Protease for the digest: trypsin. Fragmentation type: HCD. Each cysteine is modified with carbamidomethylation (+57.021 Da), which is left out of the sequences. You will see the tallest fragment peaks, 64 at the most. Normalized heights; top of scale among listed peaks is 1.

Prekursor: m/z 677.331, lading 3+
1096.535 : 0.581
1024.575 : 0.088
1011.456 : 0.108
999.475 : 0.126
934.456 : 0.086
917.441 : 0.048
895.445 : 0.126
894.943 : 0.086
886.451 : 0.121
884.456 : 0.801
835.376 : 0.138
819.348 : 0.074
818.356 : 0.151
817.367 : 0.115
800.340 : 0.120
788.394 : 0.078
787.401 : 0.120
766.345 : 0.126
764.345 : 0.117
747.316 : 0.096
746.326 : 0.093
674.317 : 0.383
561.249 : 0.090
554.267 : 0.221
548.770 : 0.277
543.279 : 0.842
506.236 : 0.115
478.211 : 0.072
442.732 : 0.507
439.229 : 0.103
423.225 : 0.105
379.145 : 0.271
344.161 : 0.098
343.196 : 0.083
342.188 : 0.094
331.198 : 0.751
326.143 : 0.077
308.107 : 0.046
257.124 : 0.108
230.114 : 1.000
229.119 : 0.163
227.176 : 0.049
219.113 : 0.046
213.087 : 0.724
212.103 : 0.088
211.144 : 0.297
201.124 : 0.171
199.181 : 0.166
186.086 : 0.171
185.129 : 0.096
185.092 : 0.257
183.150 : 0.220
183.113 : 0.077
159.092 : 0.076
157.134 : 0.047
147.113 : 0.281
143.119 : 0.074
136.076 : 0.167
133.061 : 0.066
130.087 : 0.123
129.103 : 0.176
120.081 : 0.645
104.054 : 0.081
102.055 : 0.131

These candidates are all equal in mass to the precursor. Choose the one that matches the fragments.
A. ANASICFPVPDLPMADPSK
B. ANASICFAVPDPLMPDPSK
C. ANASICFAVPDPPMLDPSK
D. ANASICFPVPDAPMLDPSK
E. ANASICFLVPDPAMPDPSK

Chosen: B (ANASICFAVPDPLMPDPSK). Ion types: b and y; matched: 6 for A, 16 for B, 14 for C, 7 for D and 8 for E.

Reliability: 0.99
Annotation:
* 104.054 = imm(M)
* 120.081 = imm(F)
* 129.103 = y1-H2O+
* 130.087 = y1-NH3+
* 147.113 = y1+
* 183.113 = int(SI-H2O)
* 183.150 = int(PL-CO)
* 185.092 = int(PS)
* 186.086 = b2+
* 201.124 = int(SI)
* 211.144 = int(PL)
* 213.087 = int(PD)
* 219.113 = int(FA)
* 257.124 = b3+
* 308.107 = int(CF)
* 326.143 = b4-H2O+
* 331.198 = y3+
* 342.188 = int(PLM)
* 344.161 = b4+
* 379.145 = int(CFA)
* 423.225 = int(PDPL)
* 439.229 = b5-H2O+
* 442.732 = y8++
* 478.211 = int(CFAV)
* 543.279 = y5+
* 548.770 = y10++
* 554.267 = int(PDPLM)
* 674.317 = y6+
* 746.326 = b7-H2O+
* 747.316 = b7-NH3+
* 764.345 = b7+
* 787.401 = y7+
* 817.367 = b8-H2O+
* 818.356 = b8-NH3+
* 835.376 = b8+
* 884.456 = y8+
* 934.456 = b9+
* 999.475 = y9+
* 1096.535 = y10+